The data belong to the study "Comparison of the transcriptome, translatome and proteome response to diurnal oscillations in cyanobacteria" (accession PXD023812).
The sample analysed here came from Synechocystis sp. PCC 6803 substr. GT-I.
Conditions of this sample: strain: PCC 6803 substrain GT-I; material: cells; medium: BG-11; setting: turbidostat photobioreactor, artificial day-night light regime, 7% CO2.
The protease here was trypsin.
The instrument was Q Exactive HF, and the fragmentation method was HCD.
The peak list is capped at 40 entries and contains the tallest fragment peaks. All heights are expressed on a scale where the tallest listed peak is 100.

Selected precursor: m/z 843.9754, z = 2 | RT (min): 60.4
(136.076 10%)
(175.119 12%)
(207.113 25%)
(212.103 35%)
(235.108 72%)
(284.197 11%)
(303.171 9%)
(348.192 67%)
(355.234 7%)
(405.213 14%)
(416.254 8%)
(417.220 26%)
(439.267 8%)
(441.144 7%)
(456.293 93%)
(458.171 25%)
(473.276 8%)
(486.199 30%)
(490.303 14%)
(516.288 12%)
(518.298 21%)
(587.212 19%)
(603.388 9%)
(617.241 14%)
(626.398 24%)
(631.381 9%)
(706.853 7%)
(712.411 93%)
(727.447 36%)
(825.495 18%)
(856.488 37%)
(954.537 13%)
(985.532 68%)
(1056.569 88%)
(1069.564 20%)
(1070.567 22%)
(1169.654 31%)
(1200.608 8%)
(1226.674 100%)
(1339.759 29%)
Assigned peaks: y1 175.119, y4 456.293, y6 626.398, y7 727.447, y8 856.488, y9 985.532, y10 1056.569, y11 1169.654, y12 1226.674, y13 1339.759, b2 235.108, b3 348.192, b5 518.298, b6 631.381, y4-NH3 439.267, a2 207.113, a5 490.303, a6 603.388, int LLG 284.197, int LGLA 355.234, Imm-Y 136.076
Possible peptides:
#1 AYLLGLAEETGIPLAR - firm
Mods: none | Calculated monoisotopic mass: 1685.9352 Da | Backbone bonds with an ion: 11 of 15 | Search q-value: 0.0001 | Residues whose order the peaks leave open: A1-Y2, G11-I12, P13-A15